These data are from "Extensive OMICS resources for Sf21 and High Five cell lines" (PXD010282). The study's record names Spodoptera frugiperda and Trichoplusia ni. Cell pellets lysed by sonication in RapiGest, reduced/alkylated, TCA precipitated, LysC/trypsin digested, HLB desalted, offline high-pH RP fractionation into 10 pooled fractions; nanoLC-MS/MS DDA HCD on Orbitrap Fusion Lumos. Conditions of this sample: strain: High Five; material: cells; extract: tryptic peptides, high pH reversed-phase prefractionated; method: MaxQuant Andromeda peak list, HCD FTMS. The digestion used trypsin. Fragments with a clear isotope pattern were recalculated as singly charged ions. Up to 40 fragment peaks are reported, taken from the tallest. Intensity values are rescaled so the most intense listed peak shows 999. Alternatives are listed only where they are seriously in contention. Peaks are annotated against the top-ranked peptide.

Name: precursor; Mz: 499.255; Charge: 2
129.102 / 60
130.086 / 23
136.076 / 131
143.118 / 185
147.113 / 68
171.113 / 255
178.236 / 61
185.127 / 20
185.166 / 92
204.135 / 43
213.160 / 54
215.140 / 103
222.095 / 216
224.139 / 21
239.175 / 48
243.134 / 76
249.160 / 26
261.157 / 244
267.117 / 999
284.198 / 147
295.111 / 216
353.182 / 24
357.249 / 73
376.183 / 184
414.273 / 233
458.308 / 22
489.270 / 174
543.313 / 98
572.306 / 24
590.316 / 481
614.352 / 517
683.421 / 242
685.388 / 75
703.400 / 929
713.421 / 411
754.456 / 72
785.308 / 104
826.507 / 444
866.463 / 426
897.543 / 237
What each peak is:
y1 +K	147.113
y2 +G	204.135
y3 +G	261.157
y4 +D	376.183
y5 +L	489.270
y6 +T	590.316
y7 +L	703.400
y8 +Y	866.463
b2 +MY	295.111
y1-H2O	129.102
y1-NH3	130.086
y6-H2O	572.306
y7-H2O	685.388
a2	267.117
int LT	215.140
imm Y	136.076
Peptide: MYLTLDGGK
Match probability: 99%
Chemical formula: C44H72N10O14S
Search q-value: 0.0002
From protein: Sortilin-related receptor (LOC113495973, A0A7E5VR08)
Observed mass: 996.495 Da
Order not shown by the fragments: none